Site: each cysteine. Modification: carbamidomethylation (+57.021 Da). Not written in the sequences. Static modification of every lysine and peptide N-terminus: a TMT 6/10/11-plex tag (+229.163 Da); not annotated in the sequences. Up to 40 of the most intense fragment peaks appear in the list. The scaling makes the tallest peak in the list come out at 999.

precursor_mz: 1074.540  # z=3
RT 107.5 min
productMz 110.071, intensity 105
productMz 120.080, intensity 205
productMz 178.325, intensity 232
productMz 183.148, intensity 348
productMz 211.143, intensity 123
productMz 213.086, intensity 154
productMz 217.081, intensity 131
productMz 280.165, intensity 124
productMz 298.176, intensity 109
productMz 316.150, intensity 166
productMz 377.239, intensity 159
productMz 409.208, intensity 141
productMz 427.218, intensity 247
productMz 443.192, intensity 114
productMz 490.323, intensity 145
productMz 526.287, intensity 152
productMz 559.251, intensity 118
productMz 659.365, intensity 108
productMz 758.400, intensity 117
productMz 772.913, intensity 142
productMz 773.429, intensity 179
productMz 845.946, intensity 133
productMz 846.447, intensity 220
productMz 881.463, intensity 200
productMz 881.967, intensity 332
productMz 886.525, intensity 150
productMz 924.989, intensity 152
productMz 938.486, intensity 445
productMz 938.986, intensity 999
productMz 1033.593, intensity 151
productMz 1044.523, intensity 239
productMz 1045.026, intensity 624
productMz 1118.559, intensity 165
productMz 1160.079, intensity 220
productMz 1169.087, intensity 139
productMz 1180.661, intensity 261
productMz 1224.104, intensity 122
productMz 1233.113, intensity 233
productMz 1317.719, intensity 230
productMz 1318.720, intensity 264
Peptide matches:
* FLGPEIFFHPEFANPDFTQPISEVVD (fairly confident, 90%)
Modifications: only the fixed ones
Formula: C151[13C]4H218N31[15N]O43
Monoisotopic mass: 3220.5960 Da
Share of listed intensity explained: 55%
Cleavages seen: 11 of 25
Source protein: Actin-related protein 3 (ACTR3, P61158)
Location: 276-301
Neutral mass: 3220.598 Da
Specificity: one end was not made by the enzyme
Residues the ladder does not order: G3-I6, P10-F12, P15-D16, F17-Q19, P20-D26
Peak assignments:
- 110.071: imm. H
- 120.080: imm. F
- 280.165: int. PIS-18
- 298.176: int. PIS
- 316.150: int. SEV
- 377.239: b_1
- 427.218: int. PISE
- 490.323: b_2
- 526.287: int. PISEV
- 559.251: int. PEFAN
- 659.365: b_9^2+
- 758.400: y_7
- 845.946: b_12^2+
- 846.447: b_12^2+ 13C
- 881.463: b_13^2+
- 881.967: b_13^2+ 13C
- 886.525: b_6
- 938.486: b_14^2+
- 1033.593: b_7
- 1044.523: b_16^2+
- 1160.079: b_18-17^2+
- 1180.661: b_8
- 1224.104: b_19-17^2+
- 1317.719: b_9
- 1318.720: b_9 13C

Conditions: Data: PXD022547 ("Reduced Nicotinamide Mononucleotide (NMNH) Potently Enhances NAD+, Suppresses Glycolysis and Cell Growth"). Biological source: Homo sapiens. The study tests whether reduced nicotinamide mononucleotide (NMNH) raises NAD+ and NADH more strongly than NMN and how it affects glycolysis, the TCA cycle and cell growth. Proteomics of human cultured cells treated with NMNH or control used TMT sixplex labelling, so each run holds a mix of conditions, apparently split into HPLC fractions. Proteolysis: trypsin. Instrument used: Orbitrap Fusion Lumos. Fragmentation used: HCD.